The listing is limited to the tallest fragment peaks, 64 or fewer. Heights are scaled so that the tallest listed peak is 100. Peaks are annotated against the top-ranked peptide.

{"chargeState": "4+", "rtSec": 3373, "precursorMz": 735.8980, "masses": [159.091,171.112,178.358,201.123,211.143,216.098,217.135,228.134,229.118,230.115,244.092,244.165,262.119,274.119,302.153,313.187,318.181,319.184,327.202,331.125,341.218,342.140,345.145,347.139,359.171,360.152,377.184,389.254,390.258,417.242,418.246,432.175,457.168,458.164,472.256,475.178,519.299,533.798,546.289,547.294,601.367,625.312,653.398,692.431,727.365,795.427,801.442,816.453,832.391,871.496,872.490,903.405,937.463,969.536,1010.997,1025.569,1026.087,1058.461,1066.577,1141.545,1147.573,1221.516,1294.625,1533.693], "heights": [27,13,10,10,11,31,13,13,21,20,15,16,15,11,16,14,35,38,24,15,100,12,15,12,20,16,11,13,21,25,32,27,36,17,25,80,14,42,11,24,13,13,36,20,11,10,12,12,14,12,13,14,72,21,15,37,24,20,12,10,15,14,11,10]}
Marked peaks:
y4 417.242
y6 601.367
y8 801.442
y9 872.490
y10 969.536
y11 1066.577
y11^2+ 533.798
b2 228.134
b3 359.171
b4 472.256
Matches:
1. [Carbamidomethyl]-GIMLGADQPVILHMLDIPPAAEALNGVK (25%)
2. GIMLGADQPVILH[Carbamidomethyl]MLDIPPAAEALNGVK (5%)
Same sequence; the site is what is uncertain.

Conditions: organism=Arabidopsis thaliana. Sample details: material: whole seedlings; time: 11 days old. Digestion enzyme: trypsin. The mass spectrometer used was Orbitrap Fusion Lumos, with HCD as the fragmentation method.